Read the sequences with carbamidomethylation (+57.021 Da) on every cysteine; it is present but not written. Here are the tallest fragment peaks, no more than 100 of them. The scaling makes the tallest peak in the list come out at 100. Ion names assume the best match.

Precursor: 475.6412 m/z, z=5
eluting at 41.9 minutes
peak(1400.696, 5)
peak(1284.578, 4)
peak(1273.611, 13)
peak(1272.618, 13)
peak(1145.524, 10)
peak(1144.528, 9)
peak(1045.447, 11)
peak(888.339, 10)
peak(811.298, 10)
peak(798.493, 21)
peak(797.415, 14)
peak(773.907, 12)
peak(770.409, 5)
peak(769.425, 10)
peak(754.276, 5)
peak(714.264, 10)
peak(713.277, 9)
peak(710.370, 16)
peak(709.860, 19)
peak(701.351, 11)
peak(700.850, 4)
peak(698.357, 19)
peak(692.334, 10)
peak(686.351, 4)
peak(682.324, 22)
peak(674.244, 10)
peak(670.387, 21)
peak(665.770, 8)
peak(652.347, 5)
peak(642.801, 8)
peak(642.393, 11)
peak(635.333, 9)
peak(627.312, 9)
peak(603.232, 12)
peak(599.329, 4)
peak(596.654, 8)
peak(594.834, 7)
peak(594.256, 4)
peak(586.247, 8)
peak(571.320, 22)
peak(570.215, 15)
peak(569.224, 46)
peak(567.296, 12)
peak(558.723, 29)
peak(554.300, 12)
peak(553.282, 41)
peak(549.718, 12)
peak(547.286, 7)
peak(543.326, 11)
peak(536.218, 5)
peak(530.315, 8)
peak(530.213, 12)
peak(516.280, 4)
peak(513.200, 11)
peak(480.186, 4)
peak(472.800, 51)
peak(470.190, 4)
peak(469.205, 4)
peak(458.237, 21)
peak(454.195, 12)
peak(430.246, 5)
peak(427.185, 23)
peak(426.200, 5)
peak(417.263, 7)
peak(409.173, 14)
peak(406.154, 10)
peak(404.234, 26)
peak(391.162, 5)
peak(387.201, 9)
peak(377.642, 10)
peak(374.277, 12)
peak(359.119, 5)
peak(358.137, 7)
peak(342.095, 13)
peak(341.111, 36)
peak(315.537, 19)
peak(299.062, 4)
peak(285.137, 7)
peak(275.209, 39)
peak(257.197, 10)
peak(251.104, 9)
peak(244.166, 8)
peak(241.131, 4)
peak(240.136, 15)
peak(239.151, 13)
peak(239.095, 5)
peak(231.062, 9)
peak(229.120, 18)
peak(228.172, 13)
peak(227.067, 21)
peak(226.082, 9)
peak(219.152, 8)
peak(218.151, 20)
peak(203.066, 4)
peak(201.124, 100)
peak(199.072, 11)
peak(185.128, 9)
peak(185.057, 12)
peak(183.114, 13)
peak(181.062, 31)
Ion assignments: y2 +KK = 275.209, y3 +V = 374.277, y8++ = 472.800, y8+++ = 315.537, y9++ +D = 530.315, y10++ +E = 594.834, y11++ +D = 652.347, y12++ +D = 709.860, y13++ +K = 773.907, y13+++ = 516.280, y15+++ +LQ = 596.654, b3 +QDD = 359.119, y2-H2O = 257.197, y12-H2O = 1400.696, y12-H2O++ = 700.850, y12-NH3++ = 701.351, b2-H2O = 226.082, b2-NH3 = 227.067, b3-H2O = 341.111, b3-NH3 = 342.095, b4-H2O = 454.195, b5-H2O = 569.224, b5-NH3 = 570.215, int. TRE = 387.201, int. TREA = 458.237
Best match: QDDIDLQKDDEDTREALVKK
Estimated probability: 99%
Chemical formula: C98H164N28O40 | Calculated monoisotopic mass: 2373.1660 Da | Matched intensity: 30% | Bonds covered: 10 of 19 | From protein: Telomeric repeat-binding factor 2-interacting protein 1 (TERF2IP, Q9NYB0) | Residues: 365-384

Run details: Sample origin: Homo sapiens. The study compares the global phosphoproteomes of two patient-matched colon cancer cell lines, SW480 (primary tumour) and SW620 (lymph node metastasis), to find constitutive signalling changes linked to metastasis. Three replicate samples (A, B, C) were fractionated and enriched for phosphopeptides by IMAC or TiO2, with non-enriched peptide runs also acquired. Sample details: material: cultured colon cancer cells; method: Q Exactive LC-MS/MS. The digesting enzyme was trypsin. Fragmentation type: HCD.